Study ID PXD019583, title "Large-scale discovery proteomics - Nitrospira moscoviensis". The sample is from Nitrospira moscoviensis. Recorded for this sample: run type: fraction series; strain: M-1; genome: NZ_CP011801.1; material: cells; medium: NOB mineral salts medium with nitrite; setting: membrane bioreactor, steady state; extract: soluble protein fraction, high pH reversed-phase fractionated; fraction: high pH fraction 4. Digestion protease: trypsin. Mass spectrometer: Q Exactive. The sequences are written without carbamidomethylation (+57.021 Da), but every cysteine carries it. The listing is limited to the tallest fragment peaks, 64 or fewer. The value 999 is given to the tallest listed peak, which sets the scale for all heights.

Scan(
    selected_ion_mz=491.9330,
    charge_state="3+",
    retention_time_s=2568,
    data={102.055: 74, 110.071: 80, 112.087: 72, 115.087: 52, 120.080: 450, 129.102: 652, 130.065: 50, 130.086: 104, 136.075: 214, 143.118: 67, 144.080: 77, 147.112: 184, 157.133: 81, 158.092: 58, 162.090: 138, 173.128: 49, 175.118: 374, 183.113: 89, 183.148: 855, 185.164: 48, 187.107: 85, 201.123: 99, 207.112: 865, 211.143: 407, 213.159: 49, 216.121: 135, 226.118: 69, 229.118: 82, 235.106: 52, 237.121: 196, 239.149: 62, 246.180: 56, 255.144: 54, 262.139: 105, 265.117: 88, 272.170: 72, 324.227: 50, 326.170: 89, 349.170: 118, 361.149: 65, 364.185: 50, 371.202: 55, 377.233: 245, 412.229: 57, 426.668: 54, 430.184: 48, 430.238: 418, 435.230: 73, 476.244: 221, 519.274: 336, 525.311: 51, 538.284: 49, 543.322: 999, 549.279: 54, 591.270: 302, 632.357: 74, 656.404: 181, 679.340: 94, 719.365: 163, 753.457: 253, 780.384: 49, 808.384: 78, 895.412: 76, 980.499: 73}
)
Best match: TNKEIANALGLSDK
P(correct): 0.90
Modified residues: none; Chemical formula: C62H108N18O23; Error: -4.3 ppm; Intensity explained: 17%; Protein match: Transcriptional regulatory protein DevR (DosR) (devR, A0A0K2G6X7); Order not fixed by the main ion series: T1-E4, I5-A8, G10-L11
Peak annotations:
102.055 Imm-E
129.102 y1-H2O
130.086 y1-NH3
147.112 y1
237.121 b4 2+
262.139 y2
349.170 y3
519.274 y5
632.357 y6